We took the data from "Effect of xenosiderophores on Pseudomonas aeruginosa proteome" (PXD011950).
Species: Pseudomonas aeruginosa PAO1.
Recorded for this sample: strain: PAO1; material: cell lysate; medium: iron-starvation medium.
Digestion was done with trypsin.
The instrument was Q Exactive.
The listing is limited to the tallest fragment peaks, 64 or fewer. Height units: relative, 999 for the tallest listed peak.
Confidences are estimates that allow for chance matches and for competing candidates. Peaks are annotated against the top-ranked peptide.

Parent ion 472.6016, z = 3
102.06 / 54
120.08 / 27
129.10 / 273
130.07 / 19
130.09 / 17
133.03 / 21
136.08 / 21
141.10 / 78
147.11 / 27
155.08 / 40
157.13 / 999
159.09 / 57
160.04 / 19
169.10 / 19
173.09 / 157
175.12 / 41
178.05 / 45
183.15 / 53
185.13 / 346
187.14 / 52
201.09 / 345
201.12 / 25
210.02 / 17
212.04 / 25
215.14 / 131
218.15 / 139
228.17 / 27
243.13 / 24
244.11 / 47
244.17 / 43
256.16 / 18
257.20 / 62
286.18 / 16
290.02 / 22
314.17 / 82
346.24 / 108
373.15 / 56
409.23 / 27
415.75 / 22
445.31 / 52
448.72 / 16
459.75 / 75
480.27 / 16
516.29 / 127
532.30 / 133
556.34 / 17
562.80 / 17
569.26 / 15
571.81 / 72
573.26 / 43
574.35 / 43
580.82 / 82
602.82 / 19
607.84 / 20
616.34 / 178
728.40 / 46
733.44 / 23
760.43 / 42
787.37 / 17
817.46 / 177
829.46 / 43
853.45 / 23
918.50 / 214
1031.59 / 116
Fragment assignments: y2 = 218.15, y3 = 346.24, y4 = 445.31, y5 = 574.35, y6 = 760.43, y7 = 817.46, y7^2+ = 409.23, y8 = 918.50, y8^2+ = 459.75, y9 = 1031.59, y9^2+ = 516.29, y10^2+ = 580.82, y11^2+ = 616.34, b2 = 185.13, b3 = 256.16, y2-NH3 = 201.12, y5-H2O = 556.34, y10-H2O^2+ = 571.81, a2 = 157.13, a3 = 228.17, internal AE-CO = 173.09, internal LT-CO = 187.14, internal AE = 201.09, internal LT = 215.14, internal EL = 243.13, internal GW = 244.11, internal KK = 257.20, internal LAE = 314.17, internal GWE = 373.15, immonium E = 102.06, immonium W = 159.09
Best match: ALAELTGWEVKKA
Assignment confidence: 99%
Close rivals: -
PTMs: none; Error: +0.7 ppm; Cleavages seen: 10 of 12; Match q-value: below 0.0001; Protein match: Succinate--CoA ligase [ADP-forming] subunit alpha (sucD, Q51567); Species: Pseudomonas aeruginosa